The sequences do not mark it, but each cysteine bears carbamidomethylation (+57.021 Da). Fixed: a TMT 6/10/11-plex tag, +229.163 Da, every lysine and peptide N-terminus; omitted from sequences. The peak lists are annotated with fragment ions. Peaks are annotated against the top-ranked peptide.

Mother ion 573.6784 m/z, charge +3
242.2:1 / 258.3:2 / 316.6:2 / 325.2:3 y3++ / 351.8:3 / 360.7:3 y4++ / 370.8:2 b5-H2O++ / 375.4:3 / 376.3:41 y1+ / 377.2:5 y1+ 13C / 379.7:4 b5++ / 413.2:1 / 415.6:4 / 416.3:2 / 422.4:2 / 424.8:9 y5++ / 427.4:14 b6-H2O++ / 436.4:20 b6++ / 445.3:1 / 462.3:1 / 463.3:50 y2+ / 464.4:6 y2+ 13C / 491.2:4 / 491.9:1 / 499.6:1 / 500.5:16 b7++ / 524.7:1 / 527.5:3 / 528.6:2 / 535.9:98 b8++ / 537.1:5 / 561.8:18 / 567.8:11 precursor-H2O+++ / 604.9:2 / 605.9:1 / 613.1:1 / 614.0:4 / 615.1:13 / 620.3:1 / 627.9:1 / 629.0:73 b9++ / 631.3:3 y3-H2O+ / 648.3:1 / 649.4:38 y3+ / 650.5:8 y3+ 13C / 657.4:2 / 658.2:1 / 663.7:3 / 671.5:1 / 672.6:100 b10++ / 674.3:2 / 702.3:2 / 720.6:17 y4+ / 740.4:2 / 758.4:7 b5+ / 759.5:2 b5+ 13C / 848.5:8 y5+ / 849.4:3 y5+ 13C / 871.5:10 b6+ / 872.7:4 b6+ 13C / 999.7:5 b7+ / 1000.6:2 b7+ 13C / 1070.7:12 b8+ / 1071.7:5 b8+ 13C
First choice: VTLNTLQAWSK - 99%
Modifications: only the fixed ones
Chemical formula: C73[13C]8H133N17[15N]2O21
Precursor error: +0.1 ppm
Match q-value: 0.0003
Protein's organism: Homo sapiens
Order not shown by the fragments: V1-T5

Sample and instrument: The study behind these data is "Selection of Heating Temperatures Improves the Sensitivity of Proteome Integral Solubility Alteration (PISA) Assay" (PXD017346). Species sampled: Homo sapiens. Recorded for this sample: material: cell line lysate. Cleaved with trypsin. Instrument: Orbitrap Fusion; fragmentation: CID. Low-resolution MS/MS; allow 0.5 m/z on fragment masses.